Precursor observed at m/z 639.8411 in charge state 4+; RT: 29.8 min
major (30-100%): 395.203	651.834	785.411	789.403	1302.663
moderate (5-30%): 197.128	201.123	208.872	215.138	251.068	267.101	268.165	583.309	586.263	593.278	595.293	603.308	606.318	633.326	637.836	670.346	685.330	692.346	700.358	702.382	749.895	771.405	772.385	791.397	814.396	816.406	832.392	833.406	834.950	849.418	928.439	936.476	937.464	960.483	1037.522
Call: VSDYVLHHTHIPVAVVPVKEEST - 90%
Calculated mass: 2555.3384 Da; Precursor error: -1.2 ppm; Share of listed intensity explained: 52%; Neutral mass: 2555.335 Da
Explained peaks: 197.128 -> int PV, 268.165 -> int PVA, 395.203 -> y(7)^2+, 583.309 -> int PVKEE, 593.278 -> y(5), 595.293 -> b(10)^2+, 651.834 -> b(11)^2+, 670.346 -> int PVKEES, 692.346 -> y(6), 700.358 -> b(12)^2+, 749.895 -> b(13)^2+, 785.411 -> b(14)^2+, 789.403 -> y(7), 834.950 -> b(15)^2+, 1302.663 -> b(11)

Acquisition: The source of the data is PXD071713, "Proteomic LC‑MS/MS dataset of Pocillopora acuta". Sample: Pocillopora acuta. The sample: material: whole larvae (pool of 10); time: planula larva. The peptides come from proteins digested with trypsin. Data were collected with HCD fragmentation on Q Exactive HF.